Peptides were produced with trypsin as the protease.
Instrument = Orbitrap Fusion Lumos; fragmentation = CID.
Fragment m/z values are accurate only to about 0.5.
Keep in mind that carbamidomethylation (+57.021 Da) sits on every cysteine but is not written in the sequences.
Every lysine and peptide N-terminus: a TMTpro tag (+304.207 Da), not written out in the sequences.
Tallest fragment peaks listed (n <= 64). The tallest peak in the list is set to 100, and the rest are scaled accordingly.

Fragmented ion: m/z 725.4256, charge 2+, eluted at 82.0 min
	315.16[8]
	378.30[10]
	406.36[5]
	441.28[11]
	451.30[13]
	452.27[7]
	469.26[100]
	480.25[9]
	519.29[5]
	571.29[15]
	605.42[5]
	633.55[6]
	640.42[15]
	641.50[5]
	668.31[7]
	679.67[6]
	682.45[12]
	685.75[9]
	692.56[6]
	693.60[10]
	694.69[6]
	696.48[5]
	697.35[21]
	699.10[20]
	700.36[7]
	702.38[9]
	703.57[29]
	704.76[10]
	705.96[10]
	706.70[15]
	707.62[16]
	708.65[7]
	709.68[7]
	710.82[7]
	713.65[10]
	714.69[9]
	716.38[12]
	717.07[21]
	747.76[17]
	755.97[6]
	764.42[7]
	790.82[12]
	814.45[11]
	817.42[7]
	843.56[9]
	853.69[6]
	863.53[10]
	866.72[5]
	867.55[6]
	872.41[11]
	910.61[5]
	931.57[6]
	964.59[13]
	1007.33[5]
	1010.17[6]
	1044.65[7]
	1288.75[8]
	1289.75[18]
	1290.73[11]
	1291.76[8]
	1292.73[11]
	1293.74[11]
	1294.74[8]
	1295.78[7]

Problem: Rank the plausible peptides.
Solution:
1) TLNMVTPTLR (prob. 99%)

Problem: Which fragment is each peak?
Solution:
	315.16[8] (?)
	378.30[10] (a1)
	406.36[5] (b1)
	441.28[11] (?)
	451.30[13] (?)
	452.27[7] (?)
	469.26[100] (y4-NH3)
	480.25[9] (?)
	519.29[5] (b2)
	571.29[15] (?)
	605.42[5] (a3)
	633.55[6] (b3)
	640.42[15] (?)
	641.50[5] (?)
	668.31[7] (y6-H2O)
	679.67[6] (?)
	682.45[12] (?)
	685.75[9] (?)
	692.56[6] (?)
	693.60[10] (?)
	694.69[6] (?)
	696.48[5] (?)
	697.35[21] (?)
	699.10[20] (?)
	700.36[7] (?)
	702.38[9] (?)
	703.57[29] (?)
	704.76[10] (?)
	705.96[10] (?)
	706.70[15] (?)
	707.62[16] (?)
	708.65[7] (?)
	709.68[7] (?)
	710.82[7] (?)
	713.65[10] (?)
	714.69[9] (?)
	716.38[12] (parent-H2O^2+)
	717.07[21] (?)
	747.76[17] (?)
	755.97[6] (?)
	764.42[7] (b4)
	790.82[12] (?)
	814.45[11] (?)
	817.42[7] (y7)
	843.56[9] (?)
	853.69[6] (?)
	863.53[10] (b5)
	866.72[5] (?)
	867.55[6] (?)
	872.41[11] (?)
	910.61[5] (?)
	931.57[6] (y8)
	964.59[13] (b6)
	1007.33[5] (?)
	1010.17[6] (?)
	1044.65[7] (?)
	1288.75[8] (?)
	1289.75[18] (?)
	1290.73[11] (?)
	1291.76[8] (?)
	1292.73[11] (?)
	1293.74[11] (?)
	1294.74[8] (?)
	1295.78[7] (?)

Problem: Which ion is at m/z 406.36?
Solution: m/z 406.36 represents b1, namely the first residue (T), charge 1+.

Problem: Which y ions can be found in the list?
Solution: y7 and y8.

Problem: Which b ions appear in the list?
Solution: b1, b2, b3, b4, b5 and b6.